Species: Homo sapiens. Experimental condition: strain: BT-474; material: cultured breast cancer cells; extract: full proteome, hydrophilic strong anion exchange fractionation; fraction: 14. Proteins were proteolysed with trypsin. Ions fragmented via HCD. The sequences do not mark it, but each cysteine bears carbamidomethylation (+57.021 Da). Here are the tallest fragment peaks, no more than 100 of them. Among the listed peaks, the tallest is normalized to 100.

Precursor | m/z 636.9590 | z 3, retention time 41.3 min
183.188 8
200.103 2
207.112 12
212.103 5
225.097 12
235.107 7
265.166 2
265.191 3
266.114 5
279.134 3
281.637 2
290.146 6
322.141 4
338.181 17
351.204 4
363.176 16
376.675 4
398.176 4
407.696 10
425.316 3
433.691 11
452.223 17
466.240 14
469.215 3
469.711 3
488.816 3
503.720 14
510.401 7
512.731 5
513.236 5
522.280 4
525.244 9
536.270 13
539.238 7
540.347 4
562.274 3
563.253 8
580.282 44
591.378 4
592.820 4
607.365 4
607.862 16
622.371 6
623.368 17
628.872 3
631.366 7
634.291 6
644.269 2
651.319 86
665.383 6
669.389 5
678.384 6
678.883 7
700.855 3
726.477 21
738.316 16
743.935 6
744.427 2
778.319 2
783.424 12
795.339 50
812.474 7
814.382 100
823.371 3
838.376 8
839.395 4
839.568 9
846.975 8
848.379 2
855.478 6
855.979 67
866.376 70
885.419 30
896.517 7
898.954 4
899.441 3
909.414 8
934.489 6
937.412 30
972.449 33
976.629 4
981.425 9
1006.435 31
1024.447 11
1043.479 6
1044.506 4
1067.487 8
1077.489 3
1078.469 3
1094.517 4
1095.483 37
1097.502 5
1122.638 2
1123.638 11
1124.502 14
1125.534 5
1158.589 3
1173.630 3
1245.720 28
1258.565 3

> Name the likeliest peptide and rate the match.
  (carb)-YRPYDGAASAYAQNYR	confident

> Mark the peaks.
200.103  int AQ
207.112  int AY-CO
235.107  int AY
322.141  int SAY
338.181  y_2+
363.176  b_2+
398.176  b_6++
407.696  y_6++
433.691  b_7++
452.223  y_3+
469.215  b_8++
503.720  b_9-H2O++
512.731  b_9++
513.236  y_9-H2O++
539.238  b_10-H2O++
562.274  y_4-H2O+
563.253  y_4-NH3+
580.282  y_4+
634.291  y_5-NH3+
651.319  y_5+
738.316  b_5+
778.319  b_6-NH3+
795.339  b_6+
814.382  y_6+
838.376  a_7+
866.376  b_7+
885.419  y_7+
909.414  a_8+
937.412  b_8+
972.449  y_8+
1006.435  b_9-H2O+
1024.447  b_9+
1043.479  y_9+
1067.487  a_10+
1095.483  b_10+
1097.502  y_10-NH3+

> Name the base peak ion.
What appears at m/z 814.382 is y_6+, namely the last 6 residues (YAQNYR), charge 1+.

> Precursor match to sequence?
Expected m/z 636.9590; deviation +0.1 ppm.